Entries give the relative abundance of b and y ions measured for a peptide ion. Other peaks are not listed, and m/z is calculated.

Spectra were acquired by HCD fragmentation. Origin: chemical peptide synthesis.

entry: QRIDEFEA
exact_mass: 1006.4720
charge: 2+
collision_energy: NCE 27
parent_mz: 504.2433
mz: [219.098, 285.167, 321.664, 366.166, 395.198, 398.251, 459.719, 513.278, 642.321, 789.389, 918.432]
I: [6, 2, 7, 3, 8, 3, 10, 10, 79, 100, 22]
ann: ["y2", "b2", "b5^2+", "y3", "b6^2+", "b3", "b7^2+", "b4", "b5", "b6", "b7"]

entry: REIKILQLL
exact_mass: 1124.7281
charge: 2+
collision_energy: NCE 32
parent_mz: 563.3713
mz: [132.102, 245.186, 286.151, 320.711, 373.245, 377.253, 399.235, 441.282, 486.329, 497.824, 527.330, 640.414, 753.498, 881.557, 994.641]
I: [20, 45, 10, 20, 10, 27, 48, 50, 5, 58, 52, 85, 100, 77, 5]
ann: ["y1", "y2", "b2", "b5^2+", "y3", "b6^2+", "b3", "b7^2+", "y4", "b8^2+", "b4", "b5", "b6", "b7", "b8"]

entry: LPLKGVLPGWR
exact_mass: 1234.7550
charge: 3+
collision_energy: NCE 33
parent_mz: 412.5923
mz: [175.119, 211.144, 258.140, 304.710, 324.228, 361.198, 418.220, 452.323, 456.774, 509.345, 513.316, 515.273, 561.843, 608.413, 628.357, 721.497, 727.425, 784.446, 912.541, 1025.625]
I: [14, 11, 40, 2, 2, 5, 38, 3, 8, 4, 1, 100, 3, 18, 7, 3, 2, 18, 6, 1]
ann: ["y1", "b2", "y4^2+", "b6^2+", "b3", "y2", "y3", "b4", "y8^2+", "b5", "y9^2+", "y4", "y10^2+", "b6", "y5", "b7", "y6", "y7", "y8", "y9"]

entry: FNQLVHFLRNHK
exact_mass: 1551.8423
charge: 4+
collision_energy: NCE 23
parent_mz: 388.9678
mz: [147.113, 262.119, 317.847, 350.870, 388.565, 390.177, 407.738, 431.251, 469.265, 476.267, 503.261, 525.801, 582.343, 646.373, 667.400, 814.468]
I: [16, 18, 9, 11, 20, 9, 16, 23, 100, 57, 9, 48, 64, 7, 2, 2]
ann: ["y1", "b2", "y7^3+", "y8^3+", "y9^3+", "b3", "y6^2+", "y10^3+", "y11^3+", "y7^2+", "b4", "y8^2+", "y9^2+", "y10^2+", "y5", "y6"]

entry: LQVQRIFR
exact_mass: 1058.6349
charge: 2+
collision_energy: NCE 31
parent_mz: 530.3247
mz: [175.119, 242.150, 296.190, 313.193, 322.187, 341.218, 360.219, 409.753, 435.271, 469.277, 473.783, 591.373, 625.378, 719.431, 738.462, 818.500, 885.531, 946.558]
I: [100, 97, 1, 3, 18, 13, 6, 11, 20, 1, 17, 3, 20, 6, 17, 15, 54, 3]
ann: ["y1", "b2", "y4^2+", "b5^2+", "y2", "b3", "y5^2+", "y6^2+", "y3", "b4", "y7^2+", "y4", "b5", "y5", "b6", "y6", "b7", "y7"]